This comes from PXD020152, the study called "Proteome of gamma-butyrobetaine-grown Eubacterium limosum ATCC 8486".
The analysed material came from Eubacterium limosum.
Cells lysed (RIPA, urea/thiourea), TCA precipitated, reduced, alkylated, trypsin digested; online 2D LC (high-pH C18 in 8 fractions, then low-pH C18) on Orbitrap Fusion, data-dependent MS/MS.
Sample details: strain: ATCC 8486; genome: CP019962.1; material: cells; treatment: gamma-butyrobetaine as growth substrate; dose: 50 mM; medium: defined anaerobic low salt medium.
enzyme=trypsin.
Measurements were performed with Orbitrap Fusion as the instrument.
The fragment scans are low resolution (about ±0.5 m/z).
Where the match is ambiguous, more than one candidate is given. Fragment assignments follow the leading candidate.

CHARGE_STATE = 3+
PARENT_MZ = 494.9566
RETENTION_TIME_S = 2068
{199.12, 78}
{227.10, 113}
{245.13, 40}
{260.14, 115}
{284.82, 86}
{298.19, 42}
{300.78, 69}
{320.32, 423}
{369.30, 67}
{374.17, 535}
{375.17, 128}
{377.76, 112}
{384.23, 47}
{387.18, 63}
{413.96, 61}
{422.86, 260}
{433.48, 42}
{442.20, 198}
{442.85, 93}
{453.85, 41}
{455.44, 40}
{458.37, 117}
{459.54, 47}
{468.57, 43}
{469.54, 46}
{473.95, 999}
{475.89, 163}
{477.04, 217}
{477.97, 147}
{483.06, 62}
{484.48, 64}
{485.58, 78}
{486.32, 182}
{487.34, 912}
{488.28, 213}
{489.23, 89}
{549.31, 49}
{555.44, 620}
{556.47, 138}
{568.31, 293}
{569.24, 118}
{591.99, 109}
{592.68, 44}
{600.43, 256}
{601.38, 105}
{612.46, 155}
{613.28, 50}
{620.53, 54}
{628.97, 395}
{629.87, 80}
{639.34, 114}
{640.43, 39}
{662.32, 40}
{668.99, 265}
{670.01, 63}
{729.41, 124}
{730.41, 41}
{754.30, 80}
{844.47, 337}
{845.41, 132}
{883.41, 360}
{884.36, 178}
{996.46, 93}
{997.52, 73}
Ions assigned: 199.12 a2+; 227.10 b2+; 260.14 y2+; 284.82 b6++; 298.19 b3+; 300.78 y5++; 320.32 b7++; 369.30 b4+; 374.17 y3+; 375.17 y3+ isotope; 377.76 b8++; 422.86 y7++; 442.20 b9++; 458.37 y8++; 487.34 y4+; 488.28 y4+ isotope; 555.44 b11++; 568.31 b6+; 569.24 b6+ isotope; 600.43 y5+; 601.38 y5+ isotope; 612.46 b12++; 628.97 y12++; 639.34 b7+; 640.43 b7+ isotope; 668.99 b13++; 729.41 y6+; 730.41 y6+ isotope; 754.30 b8+; 844.47 y7+; 845.41 y7+ isotope; 883.41 b9+; 884.36 b9+ isotope; 996.46 b10+; 997.52 b10+ isotope
Suggested sequence: IIAAQAADELLNIK
Posterior probability: 0.99
PTMs: none | Mass error: +1.8 ppm | Explained intensity: 69% | Bond coverage: 11 of 13 | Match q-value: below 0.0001 | Neutral mass: 1481.848 Da | Residues whose order the peaks leave open: Q5-A6